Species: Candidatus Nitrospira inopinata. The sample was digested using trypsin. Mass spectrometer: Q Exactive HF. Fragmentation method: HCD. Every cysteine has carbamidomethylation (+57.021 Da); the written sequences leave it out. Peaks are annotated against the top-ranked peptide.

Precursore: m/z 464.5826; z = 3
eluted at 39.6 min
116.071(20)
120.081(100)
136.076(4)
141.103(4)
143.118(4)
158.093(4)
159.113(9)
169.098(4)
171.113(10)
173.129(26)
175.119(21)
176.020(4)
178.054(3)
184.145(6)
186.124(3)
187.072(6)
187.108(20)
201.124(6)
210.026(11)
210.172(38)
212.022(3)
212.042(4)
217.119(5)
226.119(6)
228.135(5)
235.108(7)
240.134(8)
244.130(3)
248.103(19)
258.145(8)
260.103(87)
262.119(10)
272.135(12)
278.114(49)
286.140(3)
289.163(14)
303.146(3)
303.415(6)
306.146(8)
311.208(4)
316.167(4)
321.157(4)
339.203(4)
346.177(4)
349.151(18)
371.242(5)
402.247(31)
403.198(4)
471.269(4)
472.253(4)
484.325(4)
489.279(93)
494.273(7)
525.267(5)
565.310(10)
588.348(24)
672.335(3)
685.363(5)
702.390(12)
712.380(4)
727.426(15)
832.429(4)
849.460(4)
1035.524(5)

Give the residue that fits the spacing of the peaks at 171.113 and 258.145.
A gap of 87.032 fits serine (S), residue mass 87.032.

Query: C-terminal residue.
That is arginine (R).

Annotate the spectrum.
* 175.119 = y1
* 289.163 = y2
* 402.247 = y3
* 489.279 = y4
* 588.348 = y5
* 702.390 = y6
* 849.460 = y7
* 1035.524 = y9
* 171.113 = b2
* 258.145 = b3
* 158.093 = y1-17
* 272.135 = y2-17
* 471.269 = y4-18
* 472.253 = y4-17
* 685.363 = y6-17
* 832.429 = y7-17
* 240.134 = b3-18
* 339.203 = b4-18
* 525.267 = b6-18
* 672.335 = b7-18
* 143.118 = a2
* 159.113 = internal-SV-28
* 169.098 = internal-SV-18
* 173.129 = internal-SL-28
* 187.072 = internal-GE
* 187.108 = internal-SV
* 201.124 = internal-SL
* 226.119 = internal-GSV-18
* 228.135 = internal-LN
* 244.130 = internal-GSV
* 262.119 = internal-FN
* 286.140 = internal-VGE
* 120.081 = Imm-F

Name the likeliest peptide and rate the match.
LGSVGEFNVSLNR, 0.99

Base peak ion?
Peak at m/z 120.081, assigned Imm-F: the immonium ion of phenylalanine.

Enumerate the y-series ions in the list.
y1, y2, y3, y4, y5, y6, y7 and y9.

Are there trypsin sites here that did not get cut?
There are none.